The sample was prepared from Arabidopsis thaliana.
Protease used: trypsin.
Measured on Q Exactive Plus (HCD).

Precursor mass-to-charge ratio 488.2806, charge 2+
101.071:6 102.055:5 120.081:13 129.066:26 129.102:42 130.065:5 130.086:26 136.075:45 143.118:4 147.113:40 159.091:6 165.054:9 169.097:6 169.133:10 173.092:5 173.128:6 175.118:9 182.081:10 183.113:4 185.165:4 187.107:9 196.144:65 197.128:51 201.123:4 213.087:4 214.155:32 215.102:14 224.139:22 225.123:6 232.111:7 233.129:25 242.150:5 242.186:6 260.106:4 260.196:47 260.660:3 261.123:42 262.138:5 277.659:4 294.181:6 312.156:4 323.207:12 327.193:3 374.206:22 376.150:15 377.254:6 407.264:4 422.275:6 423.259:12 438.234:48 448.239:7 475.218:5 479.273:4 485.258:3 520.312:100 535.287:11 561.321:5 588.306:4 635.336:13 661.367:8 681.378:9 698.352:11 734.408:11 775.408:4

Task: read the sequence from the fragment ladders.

In neutral form, the 2+ precursor at m/z 488.2806 has a mass of 974.547 Da.

y ions: C-terminus first, starting mass water plus a proton (19.018):
y1 147.113: +128.095 = K
y2 260.196: +113.083 = L/I
y3 423.259: +163.063 = Y
y4 520.312: +97.053 = P
y5 635.336: +115.024 = D
y6 734.408: +99.072 = V
From the last y ion to the whole peptide (MH+): 241.15 = a gap that fits L/I + Q (order open)

Reading, N- to C-terminus: (241.15 Da)VDPYLK (unresolved stretches are given as masses). Any L could be I.

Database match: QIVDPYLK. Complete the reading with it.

241.15: QI, 241.143 by calculation
Total: 974.544 Da calculated, 974.547 Da from the precursor.

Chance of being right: 99%
Interpreted peaks:
y1 147.113
y2 260.196
y3 423.259
y4 520.312
y4++ 260.660
y5 635.336
y6 734.408
b2 242.150
y1-H2O 129.102
y1-NH3 130.086
y2-H2O 242.186
b2-H2O 224.139
b2-NH3 225.123
b3-H2O 323.207
b4-H2O 438.234
b5-H2O 535.287
b6-H2O 698.352
a1 101.071
a2 214.155
prec-H2O++ 479.273
internal-VD-CO 187.107
internal-DP 213.087
internal-VD 215.102
internal-PY-CO 233.129
internal-PY 261.123
internal-VDP 312.156
internal-PYL 374.206
internal-DPY 376.150
internal-VDPY 475.218
imm(Y) 136.075